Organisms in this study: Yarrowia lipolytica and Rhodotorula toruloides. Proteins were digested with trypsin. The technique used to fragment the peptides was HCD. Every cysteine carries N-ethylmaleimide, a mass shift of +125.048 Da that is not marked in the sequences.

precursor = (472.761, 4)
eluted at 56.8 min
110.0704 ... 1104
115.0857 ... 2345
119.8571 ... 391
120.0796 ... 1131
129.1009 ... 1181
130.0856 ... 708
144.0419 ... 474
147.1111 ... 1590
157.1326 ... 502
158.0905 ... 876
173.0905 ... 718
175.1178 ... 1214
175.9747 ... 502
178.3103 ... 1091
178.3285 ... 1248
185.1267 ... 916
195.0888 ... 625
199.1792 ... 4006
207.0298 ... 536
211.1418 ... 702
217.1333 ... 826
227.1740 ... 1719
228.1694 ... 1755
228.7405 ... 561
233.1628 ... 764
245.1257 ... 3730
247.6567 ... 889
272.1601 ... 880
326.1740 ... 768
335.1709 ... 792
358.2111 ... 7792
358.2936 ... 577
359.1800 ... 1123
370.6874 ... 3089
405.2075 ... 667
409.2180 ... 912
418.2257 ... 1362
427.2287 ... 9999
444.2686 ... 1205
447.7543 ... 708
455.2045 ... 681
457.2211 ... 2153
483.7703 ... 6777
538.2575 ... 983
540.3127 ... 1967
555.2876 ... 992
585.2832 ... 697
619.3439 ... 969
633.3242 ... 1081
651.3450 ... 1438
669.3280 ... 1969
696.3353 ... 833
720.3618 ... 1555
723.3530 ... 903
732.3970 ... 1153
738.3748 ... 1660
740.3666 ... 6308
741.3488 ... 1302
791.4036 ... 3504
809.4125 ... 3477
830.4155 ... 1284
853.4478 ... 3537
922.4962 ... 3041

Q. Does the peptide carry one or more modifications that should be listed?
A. No reportable modification.

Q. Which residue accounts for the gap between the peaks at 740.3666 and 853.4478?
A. The spacing of 113.0812 matches leucine or isoleucine (L/I), whose residue mass is 113.0841.

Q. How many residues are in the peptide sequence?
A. It contains 18 residues.

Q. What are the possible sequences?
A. LTHGLESALILANHAAEK
Chance of being right: 0.99

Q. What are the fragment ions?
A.
110.0704  immonium H
129.1009  y1-H2O
130.0856  y1-NH3
147.1111  y1
157.1326  AL-CO internal
185.1267  AL internal
195.0888  HG internal
199.1792  LI-CO internal
227.1740  LI internal
272.1601  SAL internal
326.1740  b6 2+
335.1709  y6 2+
370.6874  y7 2+
405.2075  b8 2+
409.2180  b4
418.2257  y4
427.2287  y8 2+
483.7703  y9 2+
538.2575  y5-NH3
540.3127  y10 2+
555.2876  y5
619.3439  y12 2+
651.3450  b6
669.3280  y6
720.3618  b7-H2O
738.3748  b7
740.3666  y7
791.4036  b8-H2O
809.4125  b8
853.4478  y8
922.4962  b9